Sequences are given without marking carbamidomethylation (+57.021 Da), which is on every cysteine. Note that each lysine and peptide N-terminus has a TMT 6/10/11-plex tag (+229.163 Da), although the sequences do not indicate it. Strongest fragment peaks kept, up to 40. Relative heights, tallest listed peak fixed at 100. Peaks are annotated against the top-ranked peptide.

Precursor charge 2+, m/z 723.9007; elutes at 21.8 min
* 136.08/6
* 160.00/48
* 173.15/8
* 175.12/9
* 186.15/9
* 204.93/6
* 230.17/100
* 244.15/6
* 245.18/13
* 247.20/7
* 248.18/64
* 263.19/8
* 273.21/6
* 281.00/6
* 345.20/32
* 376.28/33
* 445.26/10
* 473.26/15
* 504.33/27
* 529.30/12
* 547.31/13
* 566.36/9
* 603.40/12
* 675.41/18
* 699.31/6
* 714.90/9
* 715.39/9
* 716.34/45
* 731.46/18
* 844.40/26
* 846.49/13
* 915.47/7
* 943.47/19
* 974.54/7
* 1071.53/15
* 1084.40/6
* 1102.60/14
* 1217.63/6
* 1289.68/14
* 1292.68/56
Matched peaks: y1 (376.28) | y2 (504.33) | y3 (603.40) | y4 (731.46) | y5 (846.49) | y6 (974.54) | y7 (1102.60) | b1 (345.20) | b2 (473.26) | b4 (716.34) | b5 (844.40) | b6 (943.47) | b7 (1071.53) | b4-NH3 (699.31) | a2 (445.26) | a6 (915.47) | prec-H2O++ (714.90) | prec-NH3++ (715.39) | whole tag (230.17)
Ranked matches:
1. DQQDQVQK (0.99)
Error: -0.8 ppm
Matched intensity: 56%
Protein's organism: Synechococcus elongatus
Precursor neutral mass: 1445.787 Da
Order not fixed by the main ion series: none

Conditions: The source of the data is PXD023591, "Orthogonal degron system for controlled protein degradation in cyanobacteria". The sample was taken from Synechococcus elongatus PCC 7942 = FACHB-805. Experimental condition: strain: PCC 7942; method: TMT labelling, nanoLC-MS/MS Q Exactive HF-X, HCD DDA; mixed conditions: uninduced, 2 h induced, 4 h induced degron system (3 replicates each). Proteins were proteolysed with trypsin.